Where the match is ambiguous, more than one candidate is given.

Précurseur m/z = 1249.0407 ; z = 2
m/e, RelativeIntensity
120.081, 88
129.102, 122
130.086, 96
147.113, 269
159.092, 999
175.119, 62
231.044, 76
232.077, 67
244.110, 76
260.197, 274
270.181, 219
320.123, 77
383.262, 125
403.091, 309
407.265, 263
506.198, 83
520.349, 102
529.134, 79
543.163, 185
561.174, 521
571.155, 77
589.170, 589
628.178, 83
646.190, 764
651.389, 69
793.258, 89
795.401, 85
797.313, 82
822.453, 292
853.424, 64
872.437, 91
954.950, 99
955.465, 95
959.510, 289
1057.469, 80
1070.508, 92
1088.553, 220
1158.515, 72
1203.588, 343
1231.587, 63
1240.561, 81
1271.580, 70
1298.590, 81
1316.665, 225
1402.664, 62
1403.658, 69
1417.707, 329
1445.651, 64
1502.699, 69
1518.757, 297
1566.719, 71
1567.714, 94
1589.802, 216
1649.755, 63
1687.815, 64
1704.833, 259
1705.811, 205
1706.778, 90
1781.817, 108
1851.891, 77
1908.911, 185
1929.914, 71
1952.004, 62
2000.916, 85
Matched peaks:
imm(F): 120.081
y(1)-18: 129.102
y(1)-17: 130.086
y(1): 147.113
imm(W): 159.092
b(2): 231.044
internal GW: 244.110
y(2): 260.197
internal GFD: 320.123
b(4): 403.091
y(3): 407.265
y(4): 520.349
a(5): 561.174
b(5)-18: 571.155
b(5): 589.170
b(6)-18: 628.178
b(6): 646.190
y(5): 651.389
b(7): 793.258
y(14)^2: 795.401
y(7): 822.453
y(17)^2: 954.950
y(8): 959.510
y(9): 1088.553
y(10): 1203.588
y(11): 1316.665
y(12): 1417.707
y(13): 1518.757
y(14): 1589.802
y(15)-17: 1687.815
y(15): 1704.833
y(16): 1851.891
y(17): 1908.911
ID: C(pyrocam)SDGWGFDATTLDEHGNMLFLK, 75%
Neutral mass: 2496.067 Da

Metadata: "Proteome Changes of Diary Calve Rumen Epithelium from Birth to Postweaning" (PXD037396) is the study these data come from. The sample comes from Bos taurus. Conditions of this sample: strain: Holstein; material: rumen epithelium. The sample was digested using trypsin. Instrument: Q Exactive HF (fragmentation by HCD).